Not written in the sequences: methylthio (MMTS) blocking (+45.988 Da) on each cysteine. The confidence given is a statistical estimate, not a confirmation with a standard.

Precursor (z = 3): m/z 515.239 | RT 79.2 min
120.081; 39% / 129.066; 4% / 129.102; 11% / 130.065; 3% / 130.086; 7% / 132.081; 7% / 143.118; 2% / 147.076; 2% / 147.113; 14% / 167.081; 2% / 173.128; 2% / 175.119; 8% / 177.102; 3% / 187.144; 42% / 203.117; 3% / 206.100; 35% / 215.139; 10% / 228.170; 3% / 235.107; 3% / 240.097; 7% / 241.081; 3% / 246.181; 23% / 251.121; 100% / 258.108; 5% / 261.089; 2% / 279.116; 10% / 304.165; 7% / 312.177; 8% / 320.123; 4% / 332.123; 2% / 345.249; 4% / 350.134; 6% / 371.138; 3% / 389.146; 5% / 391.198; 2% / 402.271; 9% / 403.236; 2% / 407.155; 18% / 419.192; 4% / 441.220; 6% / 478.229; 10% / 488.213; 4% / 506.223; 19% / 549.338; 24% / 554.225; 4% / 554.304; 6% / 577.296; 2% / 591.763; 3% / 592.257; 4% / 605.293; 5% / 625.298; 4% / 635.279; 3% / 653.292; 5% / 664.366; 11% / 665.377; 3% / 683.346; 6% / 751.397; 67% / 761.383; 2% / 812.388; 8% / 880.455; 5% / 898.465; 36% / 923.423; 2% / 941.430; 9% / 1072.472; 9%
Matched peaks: y1 +R = 175.12, y2 +H = 312.18, y3 +E = 441.22, y4 +L = 554.30, y5 +E = 683.35, y6 +E = 812.39, y7 +E = 941.43, y8 +M = 1072.47, b2 +TL = 215.14, y7-H2O = 923.42, y9-H2O²⁺ = 591.76, y9-NH3²⁺ = 592.26, a2 = 187.14
Proposed sequence: TLEQMEEELEHR
ID confidence: very strong, 99%
Next best: none close
Modified residues: none | Calculated monoisotopic mass: 1542.6984 Da | Intensity explained: 18% | Bond coverage: 9 of 11 | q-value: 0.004 | Source protein: RCK N-terminal domain-containing protein (MARPO_0055s0072, A0A2R6WVD4) | Measured neutral mass: 1542.695 Da

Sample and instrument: Taxonomy: Marchantia polymorpha. Digestion protease: trypsin. MS instrument: Orbitrap Exploris 480 | fragmentation: HCD.